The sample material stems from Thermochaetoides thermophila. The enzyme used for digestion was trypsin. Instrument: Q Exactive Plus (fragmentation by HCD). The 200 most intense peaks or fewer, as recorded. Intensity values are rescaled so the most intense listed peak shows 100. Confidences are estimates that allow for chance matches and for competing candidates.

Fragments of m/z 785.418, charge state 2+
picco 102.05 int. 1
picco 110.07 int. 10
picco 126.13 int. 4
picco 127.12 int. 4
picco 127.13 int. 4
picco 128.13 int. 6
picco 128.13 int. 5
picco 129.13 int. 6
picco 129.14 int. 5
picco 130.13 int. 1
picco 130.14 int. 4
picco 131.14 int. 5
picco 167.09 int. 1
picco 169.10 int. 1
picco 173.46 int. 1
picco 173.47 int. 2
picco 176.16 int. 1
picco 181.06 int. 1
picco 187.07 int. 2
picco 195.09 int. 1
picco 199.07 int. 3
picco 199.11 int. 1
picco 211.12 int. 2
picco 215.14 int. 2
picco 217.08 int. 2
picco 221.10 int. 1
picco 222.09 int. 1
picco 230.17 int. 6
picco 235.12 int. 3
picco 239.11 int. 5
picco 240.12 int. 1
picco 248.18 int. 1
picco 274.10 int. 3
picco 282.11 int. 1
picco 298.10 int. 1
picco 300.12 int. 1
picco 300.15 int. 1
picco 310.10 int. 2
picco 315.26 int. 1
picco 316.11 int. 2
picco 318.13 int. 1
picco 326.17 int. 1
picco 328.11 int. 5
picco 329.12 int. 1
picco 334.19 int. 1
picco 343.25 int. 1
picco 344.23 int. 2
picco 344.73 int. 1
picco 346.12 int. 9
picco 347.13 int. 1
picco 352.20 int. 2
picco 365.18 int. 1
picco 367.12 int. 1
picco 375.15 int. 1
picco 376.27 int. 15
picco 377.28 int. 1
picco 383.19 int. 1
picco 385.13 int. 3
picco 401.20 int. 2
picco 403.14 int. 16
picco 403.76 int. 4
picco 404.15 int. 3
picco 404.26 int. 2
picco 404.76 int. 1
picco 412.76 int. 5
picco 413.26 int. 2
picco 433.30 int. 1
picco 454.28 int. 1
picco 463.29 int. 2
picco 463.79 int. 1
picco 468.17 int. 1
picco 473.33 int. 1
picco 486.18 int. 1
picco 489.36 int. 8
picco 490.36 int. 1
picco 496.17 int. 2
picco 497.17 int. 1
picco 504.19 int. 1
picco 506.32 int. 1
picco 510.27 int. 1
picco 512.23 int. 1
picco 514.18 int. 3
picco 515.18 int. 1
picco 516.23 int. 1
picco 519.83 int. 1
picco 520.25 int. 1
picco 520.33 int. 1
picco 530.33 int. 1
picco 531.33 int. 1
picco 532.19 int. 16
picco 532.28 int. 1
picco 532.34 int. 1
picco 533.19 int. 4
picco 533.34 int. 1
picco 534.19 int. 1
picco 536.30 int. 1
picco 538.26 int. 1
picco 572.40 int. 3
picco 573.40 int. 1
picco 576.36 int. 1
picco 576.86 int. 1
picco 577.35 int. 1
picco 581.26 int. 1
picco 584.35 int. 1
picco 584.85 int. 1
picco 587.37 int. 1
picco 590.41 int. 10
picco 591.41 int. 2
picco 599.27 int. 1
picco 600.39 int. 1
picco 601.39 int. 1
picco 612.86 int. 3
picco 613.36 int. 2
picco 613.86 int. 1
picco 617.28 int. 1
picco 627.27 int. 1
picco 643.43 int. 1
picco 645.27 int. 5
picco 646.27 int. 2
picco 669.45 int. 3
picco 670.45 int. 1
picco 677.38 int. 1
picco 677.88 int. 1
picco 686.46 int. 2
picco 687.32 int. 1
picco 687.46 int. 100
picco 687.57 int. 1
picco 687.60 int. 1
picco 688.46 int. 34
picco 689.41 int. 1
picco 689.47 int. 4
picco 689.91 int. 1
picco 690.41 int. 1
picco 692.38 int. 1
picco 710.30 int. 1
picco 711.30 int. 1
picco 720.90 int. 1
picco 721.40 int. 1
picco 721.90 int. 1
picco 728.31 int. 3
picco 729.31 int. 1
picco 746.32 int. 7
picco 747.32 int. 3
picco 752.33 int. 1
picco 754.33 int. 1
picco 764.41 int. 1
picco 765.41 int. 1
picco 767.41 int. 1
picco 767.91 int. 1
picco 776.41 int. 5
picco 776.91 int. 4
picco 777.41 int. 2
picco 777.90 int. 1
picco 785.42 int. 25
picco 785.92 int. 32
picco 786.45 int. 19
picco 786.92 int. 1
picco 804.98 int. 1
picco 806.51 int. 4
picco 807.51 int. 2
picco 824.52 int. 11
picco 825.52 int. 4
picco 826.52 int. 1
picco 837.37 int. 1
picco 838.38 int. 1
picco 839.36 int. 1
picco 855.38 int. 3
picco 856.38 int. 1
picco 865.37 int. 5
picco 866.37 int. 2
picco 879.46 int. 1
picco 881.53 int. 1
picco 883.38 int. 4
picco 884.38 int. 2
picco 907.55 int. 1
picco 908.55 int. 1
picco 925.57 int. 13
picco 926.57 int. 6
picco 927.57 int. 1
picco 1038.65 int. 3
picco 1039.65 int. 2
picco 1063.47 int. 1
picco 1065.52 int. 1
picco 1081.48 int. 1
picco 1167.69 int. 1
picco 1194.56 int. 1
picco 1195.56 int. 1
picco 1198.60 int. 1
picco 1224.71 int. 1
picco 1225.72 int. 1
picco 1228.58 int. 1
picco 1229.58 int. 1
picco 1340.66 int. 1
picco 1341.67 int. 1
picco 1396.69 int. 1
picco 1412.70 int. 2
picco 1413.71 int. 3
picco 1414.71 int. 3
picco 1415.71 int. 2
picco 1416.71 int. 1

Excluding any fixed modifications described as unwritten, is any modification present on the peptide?
Yes, this peptide has acetylation on the N-terminus and a TMT 6/10/11-plex tag on K12.

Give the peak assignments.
[(687.46, "y4"), (688.46, "y4 13C"), (785.92, "prec++ 13C"), (785.42, "prec++"), (403.14, "b4"), (532.19, "b5"), (376.27, "y1"), (925.57, "y6"), (824.52, "y5"), (110.07, "immonium H"), (590.41, "y3"), (346.12, "b3"), (489.36, "y2"), (746.32, "b7"), (230.17, "tag ion"), (129.13, "reporter"), (926.57, "y6 13C"), (128.13, "reporter"), (128.13, "reporter"), (865.37, "b8-H2O"), (239.11, "internal-TH"), (776.41, "prec-H2O++"), (131.14, "reporter"), (129.14, "reporter"), (328.11, "b3-H2O"), (645.27, "b6"), (806.51, "y5-H2O"), (883.38, "b8"), (689.47, "y4 13C2"), (825.52, "y5 13C"), (127.13, "reporter"), (130.14, "reporter"), (533.19, "b5 13C"), (127.12, "reporter"), (126.13, "reporter"), (776.91, "prec-H2O++ 13C"), (199.07, "b2-H2O"), (669.45, "y4-H2O"), (855.38, "a8"), (612.86, "y9++"), (572.40, "y3-H2O"), (728.31, "b7-H2O"), (1038.65, "y7"), (274.10, "internal-SEG"), (514.18, "b5-H2O"), (385.13, "b4-H2O"), (404.15, "b4 13C"), (235.12, "internal-HP"), (747.32, "b7 13C"), (217.08, "b2"), (613.36, "y9++ 13C"), (777.41, "prec-H2O++ 13C2"), (591.41, "y3 13C"), (211.12, "internal-TH-CO"), (866.37, "b8-H2O 13C"), (884.38, "b8 13C"), (401.20, "internal-GEIT"), (807.51, "y5-H2O 13C"), (316.11, "internal-EGE"), (215.14, "internal-IT"), (463.29, "y6++"), (646.27, "b6 13C"), (1039.65, "y7 13C"), (187.07, "internal-EG"), (352.20, "internal-ITH"), (490.36, "y2 13C"), (377.28, "y1 13C"), (519.83, "y7++"), (670.45, "y4-H2O 13C"), (729.31, "b7-H2O 13C"), (347.13, "b3 13C"), (720.90, "y11++"), (677.38, "y10++"), (721.40, "y11++ 13C"), (617.28, "a6"), (298.10, "internal-EGE-H2O"), (504.19, "a5"), (1224.71, "y9"), (1225.72, "y9 13C"), (856.38, "a8 13C"), (927.57, "y6 13C2"), (102.05, "a1"), (520.33, "y7++ 13C"), (375.15, "a4"), (627.27, "b6-H2O"), (463.79, "y6++ 13C"), (318.13, "a3"), (907.55, "y6-H2O"), (515.18, "b5-H2O 13C"), (1081.48, "b10"), (1194.56, "b11"), (573.40, "y3-H2O 13C"), (334.19, "internal-ITH-H2O"), (826.52, "y5 13C2"), (199.11, "internal-PT"), (300.15, "internal-GEI"), (584.85, "y8++ 13C"), (329.12, "b3-H2O 13C"), (721.90, "y11++ 13C2"), (677.88, "y10++ 13C"), (1167.69, "y8"), (584.35, "y8++"), (613.86, "y9++ 13C2"), (1195.56, "b11 13C"), (130.13, "reporter"), (240.12, "internal-TH 13C"), (534.19, "b5 13C2"), (454.28, "y6-H2O++"), (1063.47, "b10-H2O"), (221.10, "internal-TH-H2O"), (908.55, "y6-H2O 13C")]

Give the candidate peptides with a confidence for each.
[+42.0106]-SSEGEITHPTIK[+229.1629]
Certainty: confident

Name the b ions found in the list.
b2, b3, b4, b5, b6, b7, b8, b10 and b11.

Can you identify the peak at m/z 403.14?
For m/z 403.14, the assignment is b4: the first 4 residues (SSEG), charge 1+.

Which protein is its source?
Spermidine synthase-like protein (CTHT_0062570, G0SE62, Chaetomium thermophilum), residues 2 to 13.

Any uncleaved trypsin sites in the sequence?
There are none.